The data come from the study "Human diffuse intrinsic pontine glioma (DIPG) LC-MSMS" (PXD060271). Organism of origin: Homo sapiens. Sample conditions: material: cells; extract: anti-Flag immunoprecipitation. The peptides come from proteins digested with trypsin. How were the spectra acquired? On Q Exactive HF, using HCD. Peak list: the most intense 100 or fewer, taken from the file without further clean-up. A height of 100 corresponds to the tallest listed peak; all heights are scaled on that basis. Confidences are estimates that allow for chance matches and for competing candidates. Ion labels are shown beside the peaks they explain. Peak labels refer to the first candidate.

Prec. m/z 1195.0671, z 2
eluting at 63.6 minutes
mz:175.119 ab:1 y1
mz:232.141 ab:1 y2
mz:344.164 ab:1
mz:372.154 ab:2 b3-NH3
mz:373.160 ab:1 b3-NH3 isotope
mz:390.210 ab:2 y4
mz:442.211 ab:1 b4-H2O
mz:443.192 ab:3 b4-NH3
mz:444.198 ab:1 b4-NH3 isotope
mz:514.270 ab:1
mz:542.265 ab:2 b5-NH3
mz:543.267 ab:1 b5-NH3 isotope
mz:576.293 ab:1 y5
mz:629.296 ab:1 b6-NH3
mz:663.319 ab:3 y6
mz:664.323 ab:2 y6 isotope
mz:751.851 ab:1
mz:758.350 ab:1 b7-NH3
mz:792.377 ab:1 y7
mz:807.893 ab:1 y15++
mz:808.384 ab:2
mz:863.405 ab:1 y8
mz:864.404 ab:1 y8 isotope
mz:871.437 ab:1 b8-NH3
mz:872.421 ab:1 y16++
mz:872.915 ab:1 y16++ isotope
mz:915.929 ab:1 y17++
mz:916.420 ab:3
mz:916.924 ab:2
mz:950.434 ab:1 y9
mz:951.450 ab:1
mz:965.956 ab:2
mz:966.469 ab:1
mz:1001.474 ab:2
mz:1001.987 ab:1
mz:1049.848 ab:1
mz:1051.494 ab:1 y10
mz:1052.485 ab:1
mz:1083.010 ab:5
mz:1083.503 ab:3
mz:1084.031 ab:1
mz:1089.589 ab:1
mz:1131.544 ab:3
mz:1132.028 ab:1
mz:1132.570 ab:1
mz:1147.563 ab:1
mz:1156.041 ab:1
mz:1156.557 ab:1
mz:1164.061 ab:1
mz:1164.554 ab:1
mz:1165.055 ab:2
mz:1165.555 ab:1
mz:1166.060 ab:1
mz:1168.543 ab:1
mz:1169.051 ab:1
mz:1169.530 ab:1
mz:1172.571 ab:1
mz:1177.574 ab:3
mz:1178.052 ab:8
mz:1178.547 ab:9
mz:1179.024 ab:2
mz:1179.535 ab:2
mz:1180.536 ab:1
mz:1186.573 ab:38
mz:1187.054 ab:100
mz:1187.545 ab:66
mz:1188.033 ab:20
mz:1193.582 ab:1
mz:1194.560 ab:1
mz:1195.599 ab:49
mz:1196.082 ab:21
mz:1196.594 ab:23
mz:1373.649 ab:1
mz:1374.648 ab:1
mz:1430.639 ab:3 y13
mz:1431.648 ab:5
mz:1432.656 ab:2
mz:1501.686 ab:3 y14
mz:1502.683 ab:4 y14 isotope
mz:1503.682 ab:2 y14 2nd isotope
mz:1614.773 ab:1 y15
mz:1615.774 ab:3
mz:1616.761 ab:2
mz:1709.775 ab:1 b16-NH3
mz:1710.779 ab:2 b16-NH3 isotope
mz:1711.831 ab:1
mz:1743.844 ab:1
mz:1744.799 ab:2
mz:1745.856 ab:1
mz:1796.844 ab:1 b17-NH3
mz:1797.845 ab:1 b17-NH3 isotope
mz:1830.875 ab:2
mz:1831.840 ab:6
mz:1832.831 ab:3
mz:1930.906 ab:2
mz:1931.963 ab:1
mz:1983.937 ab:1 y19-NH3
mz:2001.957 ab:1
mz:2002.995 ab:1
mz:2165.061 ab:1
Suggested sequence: QPYAVSELAGH(cam)QTSAESWGTGR
Reliability: 35%
Alternatives: something else (65%)
Precursor neutral mass: 2388.120 Da